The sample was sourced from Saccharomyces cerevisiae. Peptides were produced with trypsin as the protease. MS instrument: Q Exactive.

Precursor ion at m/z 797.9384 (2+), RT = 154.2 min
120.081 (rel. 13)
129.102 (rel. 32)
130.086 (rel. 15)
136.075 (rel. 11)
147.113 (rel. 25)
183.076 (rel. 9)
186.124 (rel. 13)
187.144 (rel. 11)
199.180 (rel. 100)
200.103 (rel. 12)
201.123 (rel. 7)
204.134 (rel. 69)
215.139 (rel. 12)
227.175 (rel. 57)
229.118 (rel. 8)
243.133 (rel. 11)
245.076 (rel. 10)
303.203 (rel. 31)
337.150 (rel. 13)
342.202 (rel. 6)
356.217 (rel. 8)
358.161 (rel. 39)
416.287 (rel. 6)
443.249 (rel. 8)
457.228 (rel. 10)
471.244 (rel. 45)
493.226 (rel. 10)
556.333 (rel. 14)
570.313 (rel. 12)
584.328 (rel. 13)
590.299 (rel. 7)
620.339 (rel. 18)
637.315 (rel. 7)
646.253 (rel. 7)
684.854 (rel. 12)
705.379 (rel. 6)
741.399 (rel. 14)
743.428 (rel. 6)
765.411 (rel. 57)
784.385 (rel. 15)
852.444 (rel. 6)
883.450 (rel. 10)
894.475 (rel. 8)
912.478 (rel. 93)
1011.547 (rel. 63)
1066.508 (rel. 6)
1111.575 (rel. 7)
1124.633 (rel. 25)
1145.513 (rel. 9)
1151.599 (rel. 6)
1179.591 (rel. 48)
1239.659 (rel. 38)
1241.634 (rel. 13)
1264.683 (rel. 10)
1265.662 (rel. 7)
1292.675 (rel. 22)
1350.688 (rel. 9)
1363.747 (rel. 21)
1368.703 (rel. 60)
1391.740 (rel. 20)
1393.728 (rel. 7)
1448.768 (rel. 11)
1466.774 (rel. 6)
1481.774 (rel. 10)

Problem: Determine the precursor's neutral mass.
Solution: Taking the proton mass 1.00728 off the m/z and then multiplying by 2 gives 1593.862 Da.

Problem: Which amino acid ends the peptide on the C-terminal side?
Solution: The residue is lysine (K).

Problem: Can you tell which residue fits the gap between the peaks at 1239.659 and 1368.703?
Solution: Spacing 129.044 -> glutamate (E), residue mass 129.043.

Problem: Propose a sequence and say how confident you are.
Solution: LLEKDLEFFELAK
Probability: 99%

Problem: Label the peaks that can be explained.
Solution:
ion	m/z
imm. F	120.08
y1-H2O	129.10
y1-NH3	130.09
y1	147.11
a2	199.18
y2-NH3	201.12
b2	227.18
b3	356.22
int. DLE	358.16
y4-NH3	443.25
y10^2	620.34
y11^2	684.85
y12^2	741.40
y7	883.45
y9	1111.58
y10	1239.66
y11-H2O	1350.69
y11	1368.70
b12	1448.77
y12	1481.77

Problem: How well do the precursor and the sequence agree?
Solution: Computed m/z 797.9400, giving -2.0 ppm error.